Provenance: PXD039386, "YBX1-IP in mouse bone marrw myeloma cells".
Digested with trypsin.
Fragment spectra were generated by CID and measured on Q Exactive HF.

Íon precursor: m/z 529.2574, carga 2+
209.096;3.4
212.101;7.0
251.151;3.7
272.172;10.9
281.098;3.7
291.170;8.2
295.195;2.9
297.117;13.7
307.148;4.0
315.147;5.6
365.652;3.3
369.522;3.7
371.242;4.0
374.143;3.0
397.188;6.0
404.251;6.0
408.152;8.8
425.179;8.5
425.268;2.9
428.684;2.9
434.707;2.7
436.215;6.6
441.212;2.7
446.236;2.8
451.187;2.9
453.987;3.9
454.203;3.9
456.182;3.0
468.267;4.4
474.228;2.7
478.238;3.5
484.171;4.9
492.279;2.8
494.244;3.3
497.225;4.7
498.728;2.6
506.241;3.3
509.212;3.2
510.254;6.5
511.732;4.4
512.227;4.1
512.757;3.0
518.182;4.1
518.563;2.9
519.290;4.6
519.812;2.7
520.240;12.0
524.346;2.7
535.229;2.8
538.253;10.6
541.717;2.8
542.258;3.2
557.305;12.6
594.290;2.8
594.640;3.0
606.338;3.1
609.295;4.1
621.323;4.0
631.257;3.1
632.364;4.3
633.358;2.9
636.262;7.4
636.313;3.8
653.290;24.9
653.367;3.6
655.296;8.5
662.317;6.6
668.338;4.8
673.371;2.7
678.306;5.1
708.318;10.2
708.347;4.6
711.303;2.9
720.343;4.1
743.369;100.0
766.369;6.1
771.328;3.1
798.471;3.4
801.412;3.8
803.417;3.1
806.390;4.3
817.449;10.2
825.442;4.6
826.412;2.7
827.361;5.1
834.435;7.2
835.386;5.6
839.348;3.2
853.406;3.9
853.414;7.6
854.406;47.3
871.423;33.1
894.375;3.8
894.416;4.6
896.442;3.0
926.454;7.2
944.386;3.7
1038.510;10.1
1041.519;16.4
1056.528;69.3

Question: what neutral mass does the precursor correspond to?
Neutral mass = 2 × (m/z − 1.00728) = 1056.500 Da.

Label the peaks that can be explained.
y2+ at 272.172 | b2+ at 315.147 | y3+ at 371.242 | y7++ at 436.215 | y4+ at 557.305 | y5-H2O+ at 668.338 | y6+ at 743.369 | y7-H2O+ at 853.414 | y7-NH3+ at 854.406 | y7+ at 871.423

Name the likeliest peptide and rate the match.
WQGEE[+57.0215]VPR
Confidence: probable

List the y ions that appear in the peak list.
y2, y3, y4, y6 and y7.

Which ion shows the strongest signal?
m/z 743.369 corresponds to y6+, i.e. the last 6 residues (GEEVPR), charge 1+.